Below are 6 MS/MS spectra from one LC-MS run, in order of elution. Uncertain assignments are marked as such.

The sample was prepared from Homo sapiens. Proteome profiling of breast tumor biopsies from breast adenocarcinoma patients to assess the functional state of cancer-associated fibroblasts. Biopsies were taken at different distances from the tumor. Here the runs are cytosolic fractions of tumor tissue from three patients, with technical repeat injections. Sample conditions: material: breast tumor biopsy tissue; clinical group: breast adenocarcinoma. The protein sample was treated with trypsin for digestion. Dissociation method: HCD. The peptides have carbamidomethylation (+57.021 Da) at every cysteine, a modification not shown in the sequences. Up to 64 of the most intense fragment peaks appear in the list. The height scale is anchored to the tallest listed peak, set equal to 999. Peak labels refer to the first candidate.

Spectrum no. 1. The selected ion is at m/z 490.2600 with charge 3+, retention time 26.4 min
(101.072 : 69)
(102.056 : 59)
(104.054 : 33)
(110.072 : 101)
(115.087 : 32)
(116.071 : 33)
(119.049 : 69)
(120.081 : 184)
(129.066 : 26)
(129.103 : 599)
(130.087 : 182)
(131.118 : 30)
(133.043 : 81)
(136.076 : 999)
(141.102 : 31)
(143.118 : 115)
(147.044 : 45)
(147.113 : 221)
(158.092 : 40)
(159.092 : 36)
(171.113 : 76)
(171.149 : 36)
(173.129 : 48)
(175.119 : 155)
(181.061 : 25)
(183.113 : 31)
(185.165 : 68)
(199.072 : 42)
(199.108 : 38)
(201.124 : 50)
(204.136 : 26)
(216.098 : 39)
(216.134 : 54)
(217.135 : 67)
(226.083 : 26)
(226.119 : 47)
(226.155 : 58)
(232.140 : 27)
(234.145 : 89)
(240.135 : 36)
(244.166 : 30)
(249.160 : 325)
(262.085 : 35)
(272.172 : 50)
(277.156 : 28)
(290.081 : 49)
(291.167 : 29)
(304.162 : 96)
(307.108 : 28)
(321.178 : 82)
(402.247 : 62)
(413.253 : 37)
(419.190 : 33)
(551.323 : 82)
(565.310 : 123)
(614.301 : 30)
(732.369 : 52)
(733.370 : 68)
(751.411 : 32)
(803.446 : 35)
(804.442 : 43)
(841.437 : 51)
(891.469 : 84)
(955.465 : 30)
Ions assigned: imm. Y at 136.076, y(1) at 175.119, y(5) at 565.310, a(2) at 143.118, y(9)-CH4SO at 891.469, b(2) at 171.113, imm. Q at 101.072, y(4) at 402.247, y(1)-NH3 at 158.092, b(3)-H2O at 240.135, imm. M at 104.054, y(7) at 751.411, y(9) at 955.465, b(6)-H2O²⁺ at 277.156, y(2) at 232.140
Proposed peptides: {"VASQKGM[Oxidation]SVYGLGR": "99%"}
Modifications: oxidation on M7
Explained intensity: 34%
Protein: Calponin-3 (CNN3, Q15417)

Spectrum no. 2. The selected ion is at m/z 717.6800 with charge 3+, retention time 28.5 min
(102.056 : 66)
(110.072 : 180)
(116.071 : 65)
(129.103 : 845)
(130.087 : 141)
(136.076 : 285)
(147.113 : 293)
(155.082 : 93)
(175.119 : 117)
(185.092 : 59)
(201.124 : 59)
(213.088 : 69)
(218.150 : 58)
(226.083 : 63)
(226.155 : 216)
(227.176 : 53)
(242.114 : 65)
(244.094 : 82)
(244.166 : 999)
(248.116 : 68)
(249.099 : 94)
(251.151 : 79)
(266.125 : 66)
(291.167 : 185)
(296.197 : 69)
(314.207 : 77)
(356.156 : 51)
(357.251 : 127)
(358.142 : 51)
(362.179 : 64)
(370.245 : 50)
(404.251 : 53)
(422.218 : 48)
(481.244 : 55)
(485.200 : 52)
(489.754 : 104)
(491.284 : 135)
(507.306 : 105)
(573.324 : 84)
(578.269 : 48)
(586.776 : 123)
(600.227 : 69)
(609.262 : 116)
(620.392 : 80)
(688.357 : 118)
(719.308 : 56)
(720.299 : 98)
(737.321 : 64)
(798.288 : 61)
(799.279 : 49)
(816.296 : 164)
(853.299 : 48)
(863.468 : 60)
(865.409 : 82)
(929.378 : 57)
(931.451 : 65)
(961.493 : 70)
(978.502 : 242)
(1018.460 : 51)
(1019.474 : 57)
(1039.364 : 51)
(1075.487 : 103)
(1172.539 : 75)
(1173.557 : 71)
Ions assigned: y(2) at 244.166, y(1)-H2O at 129.103, y(1) at 147.113, b(8) at 978.502, y(2)-H2O at 226.155, imm. H at 110.072, y(1)-NH3 at 130.087, y(3) at 357.251, y(11)²⁺ at 586.776, y(6) at 688.357, b(4) at 507.306, b(8)²⁺ at 489.754, y(10) at 1075.487, internal PG at 155.082, y(5) at 573.324, internal EN at 244.094, b(5) at 620.392, internal HL at 251.151, y(11) at 1172.539, internal DP at 213.088, internal PGSNED at 600.227, imm. E at 102.056, internal QH at 266.125, y(8) at 931.451, internal PGS at 242.114, internal EN-H2O at 226.083, b(7) at 863.468, internal DP-CO at 185.092, b(8)-NH3²⁺ at 481.244, internal PGSNE at 485.200, y(9) at 1018.460, internal PGSN at 356.156, b(3) at 370.245, y(11)-NH3²⁺ at 578.269
Proposed peptides: {"IKQHLENDPGSNEDTDIPK as its M+1 isotope": "90%"}
Modifications: none
Explained intensity: 66%
Protein: Thioredoxin-like protein 1 (TXNL1, O43396)

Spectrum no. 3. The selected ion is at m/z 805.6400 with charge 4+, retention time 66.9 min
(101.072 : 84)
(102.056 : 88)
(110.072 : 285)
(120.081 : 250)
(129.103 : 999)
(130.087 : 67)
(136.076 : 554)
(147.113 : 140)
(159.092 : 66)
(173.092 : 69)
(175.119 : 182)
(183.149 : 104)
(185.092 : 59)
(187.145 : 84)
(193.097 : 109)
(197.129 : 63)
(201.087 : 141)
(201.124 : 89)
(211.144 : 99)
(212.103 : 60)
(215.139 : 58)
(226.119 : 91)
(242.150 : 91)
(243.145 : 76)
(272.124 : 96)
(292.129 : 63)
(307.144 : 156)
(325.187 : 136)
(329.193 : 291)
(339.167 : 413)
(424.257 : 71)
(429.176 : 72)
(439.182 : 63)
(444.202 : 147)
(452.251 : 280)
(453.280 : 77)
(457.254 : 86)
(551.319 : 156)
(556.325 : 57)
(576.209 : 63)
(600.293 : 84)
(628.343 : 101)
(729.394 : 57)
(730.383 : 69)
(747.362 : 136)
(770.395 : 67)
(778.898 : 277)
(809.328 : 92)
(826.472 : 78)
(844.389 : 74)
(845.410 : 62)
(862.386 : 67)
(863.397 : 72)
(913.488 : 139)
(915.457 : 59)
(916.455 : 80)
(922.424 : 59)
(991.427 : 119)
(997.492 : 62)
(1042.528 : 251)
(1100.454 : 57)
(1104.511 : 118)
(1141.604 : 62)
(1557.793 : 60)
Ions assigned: y(1)-H2O at 129.103, imm. Y at 136.076, imm. H at 110.072, y(13)²⁺ at 778.898, imm. F at 120.081, y(2) at 307.144, y(3) at 444.202, y(1) at 147.113, internal PLN at 325.187, y(6) at 747.362, y(8) at 991.427, y(9) at 1104.511, a(2) at 193.097, imm. E at 102.056, imm. Q at 101.072, y(5) at 600.293, internal PLNK at 453.280, b(8) at 844.389, y(7) at 862.386, y(13)-NH3²⁺ at 770.395, y(1)-NH3 at 130.087, internal PPDE at 439.182
Proposed peptides: {"GYKPPDEGPSEYQTIPLNKIEDFGVHCK as its M+1 isotope": "70%", "GYKPPDEGPSEYQ[Deamidated]TIPLNKIEDFGVHCK": "20%"}
Deamidation and a 13C precursor both add about 1 Da.
Protein: COP9 signalosome complex subunit 5 (COPS5, Q92905)

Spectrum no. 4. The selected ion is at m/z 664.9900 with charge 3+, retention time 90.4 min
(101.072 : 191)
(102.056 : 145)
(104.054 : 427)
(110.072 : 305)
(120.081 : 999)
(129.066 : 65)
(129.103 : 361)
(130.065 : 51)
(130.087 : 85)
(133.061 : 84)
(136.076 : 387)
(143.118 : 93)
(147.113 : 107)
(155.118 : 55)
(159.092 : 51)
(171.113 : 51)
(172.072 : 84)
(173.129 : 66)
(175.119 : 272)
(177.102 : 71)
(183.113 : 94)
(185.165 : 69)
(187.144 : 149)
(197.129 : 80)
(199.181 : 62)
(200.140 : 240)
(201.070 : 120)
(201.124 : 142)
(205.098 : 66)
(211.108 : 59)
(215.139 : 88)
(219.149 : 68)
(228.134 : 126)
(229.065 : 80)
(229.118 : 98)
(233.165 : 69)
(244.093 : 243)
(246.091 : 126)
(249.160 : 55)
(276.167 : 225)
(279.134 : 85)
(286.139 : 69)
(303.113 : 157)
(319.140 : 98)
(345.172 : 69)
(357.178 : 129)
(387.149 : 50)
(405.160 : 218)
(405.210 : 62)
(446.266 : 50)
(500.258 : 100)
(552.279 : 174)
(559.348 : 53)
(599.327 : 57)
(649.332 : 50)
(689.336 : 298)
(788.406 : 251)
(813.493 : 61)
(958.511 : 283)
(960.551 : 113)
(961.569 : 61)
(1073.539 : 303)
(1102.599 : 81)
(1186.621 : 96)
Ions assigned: imm. F at 120.081, imm. M at 104.054, imm. H at 110.072, y(9) at 1073.539, y(5) at 689.336, y(8) at 958.511, y(1) at 175.119, y(6) at 788.406, internal DQ at 244.093, y(2) at 276.167, imm. Q at 101.072, y(4) at 552.279, b(3) at 303.113, imm. E at 102.056, internal ID-CO at 201.124, internal IDQ at 357.178, b(2) at 246.091, internal NGF at 319.140, internal ID at 229.118, y(10) at 1186.621, internal GI-CO at 143.118, internal NG at 172.072, b(2)-NH3 at 229.065, internal GF-CO at 177.102, internal IDG at 286.139, y(5)²⁺ at 345.172, internal GF at 205.098, y(3) at 405.210, internal GI at 171.113, y(11)-NH3²⁺ at 649.332
Proposed peptides: {"MNGFIDQIDGIVHFETR as its M+1 isotope": "55%", "MNGFIDQ[Deamidated]IDGIVHFETR": "35%"}
Deamidation and a 13C precursor both add about 1 Da.
Protein: COP9 signalosome complex subunit 4 (COPS4, Q9BT78)

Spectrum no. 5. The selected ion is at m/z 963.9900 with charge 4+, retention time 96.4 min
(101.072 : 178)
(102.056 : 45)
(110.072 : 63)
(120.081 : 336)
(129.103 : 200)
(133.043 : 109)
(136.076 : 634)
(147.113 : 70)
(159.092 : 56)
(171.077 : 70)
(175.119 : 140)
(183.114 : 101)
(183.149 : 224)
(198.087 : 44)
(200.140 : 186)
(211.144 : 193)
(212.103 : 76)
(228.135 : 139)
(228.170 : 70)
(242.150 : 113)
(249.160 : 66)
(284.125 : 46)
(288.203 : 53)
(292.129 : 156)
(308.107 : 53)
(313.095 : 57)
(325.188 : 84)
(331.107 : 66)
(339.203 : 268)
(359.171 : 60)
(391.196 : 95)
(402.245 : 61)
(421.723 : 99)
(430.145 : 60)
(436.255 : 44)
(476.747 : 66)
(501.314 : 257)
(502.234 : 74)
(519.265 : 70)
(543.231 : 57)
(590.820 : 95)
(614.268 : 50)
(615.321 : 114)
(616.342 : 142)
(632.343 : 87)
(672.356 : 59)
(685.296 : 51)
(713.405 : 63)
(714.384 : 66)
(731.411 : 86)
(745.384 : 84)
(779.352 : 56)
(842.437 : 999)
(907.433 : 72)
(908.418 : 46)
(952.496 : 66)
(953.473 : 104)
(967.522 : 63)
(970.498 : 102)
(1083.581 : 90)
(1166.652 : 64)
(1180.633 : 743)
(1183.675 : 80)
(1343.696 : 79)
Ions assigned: y(7) at 842.437, y(10) at 1180.633, imm. Y at 136.076, imm. F at 120.081, internal PLQ at 339.203, y(4) at 501.314, internal PL-CO at 183.149, internal PL at 211.144, a(2) at 200.140, a(1) at 101.072, internal YQ at 292.129, y(5) at 616.342, y(1) at 175.119, b(2) at 228.135, internal QI at 242.150, imm. C(cam) at 133.043, y(8)-NH3 at 953.473, y(8) at 970.498, y(7)²⁺ at 421.723, b(3) at 391.196, y(10)²⁺ at 590.820, y(9) at 1083.581, b(5) at 632.343, b(6) at 731.411, y(6) at 745.384, internal PLN at 325.188, b(10) at 1183.675, y(11) at 1343.696, internal NP at 212.103, b(4)-NH3 at 502.234, internal VK at 228.170, y(8)-H2O²⁺ at 476.747, b(6)-NH3 at 714.384, b(10)-NH3 at 1166.652, b(6)-H2O at 713.405, y(3) at 402.245, internal PNF at 359.171, y(11)²⁺ at 672.356, internal PNFCFL at 779.352, y(2) at 288.203, internal FC at 308.107, imm. E at 102.056, internal PLQP at 436.255
Proposed peptides: {"QVYQIVKPLNPNFCFLQCTSAYPLQPEDVNLR as its M+1 isotope": "90%"}
Modifications: only the fixed ones
Explained intensity: 82%
Protein: N-acetylneuraminate-9-phosphate synthase (NANS, Q9NR45)

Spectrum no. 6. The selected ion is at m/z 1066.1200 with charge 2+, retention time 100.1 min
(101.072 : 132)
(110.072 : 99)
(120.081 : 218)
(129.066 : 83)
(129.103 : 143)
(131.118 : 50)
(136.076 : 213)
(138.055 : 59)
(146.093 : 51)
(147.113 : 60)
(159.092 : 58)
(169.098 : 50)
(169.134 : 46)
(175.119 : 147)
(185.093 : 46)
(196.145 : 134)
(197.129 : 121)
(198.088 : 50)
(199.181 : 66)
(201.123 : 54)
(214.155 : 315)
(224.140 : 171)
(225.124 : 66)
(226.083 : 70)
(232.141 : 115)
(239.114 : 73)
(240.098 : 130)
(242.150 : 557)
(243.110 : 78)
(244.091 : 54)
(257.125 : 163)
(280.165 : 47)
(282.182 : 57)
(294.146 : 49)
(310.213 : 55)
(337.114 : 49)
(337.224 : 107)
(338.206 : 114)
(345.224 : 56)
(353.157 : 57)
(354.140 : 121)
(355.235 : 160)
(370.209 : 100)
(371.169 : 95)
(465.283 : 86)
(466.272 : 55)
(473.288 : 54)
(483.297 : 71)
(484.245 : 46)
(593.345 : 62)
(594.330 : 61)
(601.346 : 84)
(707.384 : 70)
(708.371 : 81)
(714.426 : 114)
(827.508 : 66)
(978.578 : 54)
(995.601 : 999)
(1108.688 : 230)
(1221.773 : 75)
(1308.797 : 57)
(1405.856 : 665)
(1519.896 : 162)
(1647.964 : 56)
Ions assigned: y(9) at 995.601, y(13) at 1405.856, b(2) at 242.150, a(2) at 214.155, y(10) at 1108.688, b(2)-H2O at 224.140, internal QQ at 257.125, y(14) at 1519.896, b(3) at 355.235, y(1) at 175.119, a(1) at 101.072, y(2) at 232.141, y(6) at 714.426, b(3)-NH3 at 338.206, b(3)-H2O at 337.224, internal IQQ at 370.209, internal QQN at 371.169, b(4)-H2O at 465.283, y(5) at 601.346, b(6)-NH3 at 708.371, internal QN at 243.110, y(11) at 1221.773, b(4) at 483.297, b(6)-H2O at 707.384, b(2)-NH3 at 225.124, y(7) at 827.508, b(5)-H2O at 593.345, b(5)-NH3 at 594.330, y(12) at 1308.797, internal LPA at 282.182, y(15) at 1647.964, y(3) at 345.224, b(4)-NH3 at 466.272, y(9)-NH3 at 978.578, internal SL at 201.123, y(4) at 473.288, internal PA at 169.098, internal PS at 185.093
Proposed peptides: {"QIIQQNPSLLPALLQQIGR as its M+1 isotope": "90%"}
Modifications: none
Explained intensity: 72%
Protein: UV excision repair protein RAD23 homolog B (RAD23B, P54727)